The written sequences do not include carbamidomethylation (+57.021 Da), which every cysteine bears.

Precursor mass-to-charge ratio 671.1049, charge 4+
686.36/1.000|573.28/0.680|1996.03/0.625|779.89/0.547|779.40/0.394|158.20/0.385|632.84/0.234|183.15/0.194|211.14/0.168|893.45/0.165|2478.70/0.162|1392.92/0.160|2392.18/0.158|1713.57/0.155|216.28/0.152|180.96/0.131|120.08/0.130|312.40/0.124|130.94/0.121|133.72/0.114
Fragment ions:
779.40  y14++
893.45  y16++ +LD
1996.03  y18+ +PL
573.28  b5+
686.36  b6+ +I
183.15  int(IP-CO)
211.14  int(IP)
120.08  immonium F
Proposed peptide: RFPDGIPLLDPIDDMGIQDQGLKK
How sure: 60%
Not ruled out: another sequence or form, 40%
Precursor neutral mass: 2680.390 Da

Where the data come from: Sample organism: Homo sapiens. Conditions of this sample: strain: HEK293; material: nuclear extract; extract: biotinylated RNA oligonucleotide pull-down. Proteolysis was carried out with trypsin. The instrument in this experiment was Q Exactive. These are deconvoluted peaks, so an ion of higher charge, the precursor included, can appear at its 1+ m/z.